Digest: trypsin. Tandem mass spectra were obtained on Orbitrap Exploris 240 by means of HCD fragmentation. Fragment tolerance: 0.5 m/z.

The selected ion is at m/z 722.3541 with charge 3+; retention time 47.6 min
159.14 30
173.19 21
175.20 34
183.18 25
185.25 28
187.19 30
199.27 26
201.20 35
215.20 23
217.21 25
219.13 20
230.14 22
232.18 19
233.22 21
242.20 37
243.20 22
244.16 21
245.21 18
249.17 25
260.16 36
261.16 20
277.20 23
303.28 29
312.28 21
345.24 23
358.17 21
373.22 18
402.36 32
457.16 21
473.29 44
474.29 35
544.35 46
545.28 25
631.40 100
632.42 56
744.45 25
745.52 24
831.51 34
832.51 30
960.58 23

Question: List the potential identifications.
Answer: GSDLTGGAGDVFEQSLSAAVAGR
Confidence: 99%

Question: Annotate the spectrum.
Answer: 175.20 -> y1+; 232.18 -> y2+; 303.28 -> y3+; 402.36 -> y4+; 473.29 -> y5+; 544.35 -> y6+; 631.40 -> y7+; 744.45 -> y8+; 831.51 -> y9+; 260.16 -> b3+; 373.22 -> b4+; 187.19 -> b4++; 215.20 -> y2-NH3+; 242.20 -> b3-H2O+; 345.24 -> a4+

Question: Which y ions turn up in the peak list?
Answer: y1, y2, y3, y4, y5, y6, y7, y8 and y9.